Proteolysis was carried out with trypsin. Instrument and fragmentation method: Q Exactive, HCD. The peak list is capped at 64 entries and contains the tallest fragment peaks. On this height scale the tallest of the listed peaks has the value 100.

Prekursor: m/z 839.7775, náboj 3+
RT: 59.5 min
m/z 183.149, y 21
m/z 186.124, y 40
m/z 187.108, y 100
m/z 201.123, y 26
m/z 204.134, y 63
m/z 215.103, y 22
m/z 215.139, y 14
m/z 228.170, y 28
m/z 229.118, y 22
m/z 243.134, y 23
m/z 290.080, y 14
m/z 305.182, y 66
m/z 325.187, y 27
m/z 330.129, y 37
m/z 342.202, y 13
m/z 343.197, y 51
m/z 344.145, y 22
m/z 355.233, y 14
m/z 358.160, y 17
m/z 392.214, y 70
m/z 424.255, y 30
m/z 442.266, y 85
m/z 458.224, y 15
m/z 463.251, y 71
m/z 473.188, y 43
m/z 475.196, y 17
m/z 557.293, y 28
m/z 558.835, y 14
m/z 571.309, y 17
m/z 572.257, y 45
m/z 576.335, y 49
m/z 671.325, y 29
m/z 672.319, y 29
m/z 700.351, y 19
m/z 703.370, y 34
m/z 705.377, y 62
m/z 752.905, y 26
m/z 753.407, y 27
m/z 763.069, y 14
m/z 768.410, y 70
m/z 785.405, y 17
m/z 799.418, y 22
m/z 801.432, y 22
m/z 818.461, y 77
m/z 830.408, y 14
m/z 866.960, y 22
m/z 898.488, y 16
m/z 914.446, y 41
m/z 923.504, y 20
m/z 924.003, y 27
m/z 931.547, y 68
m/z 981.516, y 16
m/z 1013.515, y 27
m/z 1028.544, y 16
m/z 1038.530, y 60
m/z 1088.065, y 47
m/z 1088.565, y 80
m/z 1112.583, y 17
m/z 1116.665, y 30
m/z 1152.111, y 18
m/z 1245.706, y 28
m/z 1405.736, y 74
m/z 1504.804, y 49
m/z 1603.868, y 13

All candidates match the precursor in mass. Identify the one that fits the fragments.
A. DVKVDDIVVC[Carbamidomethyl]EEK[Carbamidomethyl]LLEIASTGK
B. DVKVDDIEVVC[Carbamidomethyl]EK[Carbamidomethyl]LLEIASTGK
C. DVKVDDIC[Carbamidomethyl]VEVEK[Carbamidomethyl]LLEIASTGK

B, sequence DVKVDDIEVVC[Carbamidomethyl]EK[Carbamidomethyl]LLEIASTGK. Ion matches (b and y): 22 for A, 30 for B and 22 for C.

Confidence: good
Labelled peaks:
y2-H2O	186.124
a2	187.108
int DI-CO	201.123
y2	204.134
b2	215.103
int IE-CO	215.139
int VK	228.170
int DI	229.118
int IE	243.134
int C[Carbamidomethyl]E	290.080
y3	305.182
b3-H2O	325.187
int VDD	330.129
int IEV	342.202
b3	343.197
int DDI	344.145
int DIE	358.160
y4	392.214
b4-H2O	424.255
b4	442.266
int KVDD	458.224
y5	463.251
int DDIE	473.188
int C[Carbamidomethyl]EK[Carbamidomethyl]	475.196
b5	557.293
y10 2+	558.835
y6	576.335
b6	672.319
y12 2+	703.370
y7	705.377
y13 2+	752.905
y13 2+ isotope	753.407
y20 3+	768.410
b7	785.405
y8-NH3	801.432
y8	818.461
y15 2+	866.960
b8	914.446
y16 2+	923.504
y16 2+ isotope	924.003
y9	931.547
b9	1013.515
y18 2+	1038.530
y19 2+	1088.065
y19 2+ isotope	1088.565
b10	1112.583
y10	1116.665
y20 2+	1152.111
y11	1245.706
y12	1405.736
y13	1504.804
y14	1603.868